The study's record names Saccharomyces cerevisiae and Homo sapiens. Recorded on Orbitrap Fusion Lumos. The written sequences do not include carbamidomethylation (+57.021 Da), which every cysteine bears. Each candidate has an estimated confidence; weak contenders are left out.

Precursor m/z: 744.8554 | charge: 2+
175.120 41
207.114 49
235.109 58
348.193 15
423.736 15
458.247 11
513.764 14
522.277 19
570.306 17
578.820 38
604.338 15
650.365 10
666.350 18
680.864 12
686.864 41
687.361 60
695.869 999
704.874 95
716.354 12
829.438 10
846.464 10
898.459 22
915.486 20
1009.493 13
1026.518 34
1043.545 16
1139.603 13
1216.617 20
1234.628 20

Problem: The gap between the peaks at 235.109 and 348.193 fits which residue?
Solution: Between the peaks lies a gap of 113.084, matching leucine or isoleucine (L/I), for which the residue mass is 113.084.

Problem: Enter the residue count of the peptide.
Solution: Peptide length = 11 residues.

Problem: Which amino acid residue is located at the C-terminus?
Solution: That is arginine (R).

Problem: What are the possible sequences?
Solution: SFLQS[Phospho]LECLRR
Reliability: very high

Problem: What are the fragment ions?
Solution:
y1	175.120
a2	207.114
b2	235.109
b3	348.193
y6++	423.736
b4-H2O	458.247
y8-H3PO4++	522.277
y9-H3PO4++	578.820
y4	604.338
precursor-H3PO4++	695.869
y5-NH3	716.354
y6-NH3	829.438
y6	846.464
y7-H3PO4	915.486
y8-H3PO4	1043.545
b10-H3PO4	1216.617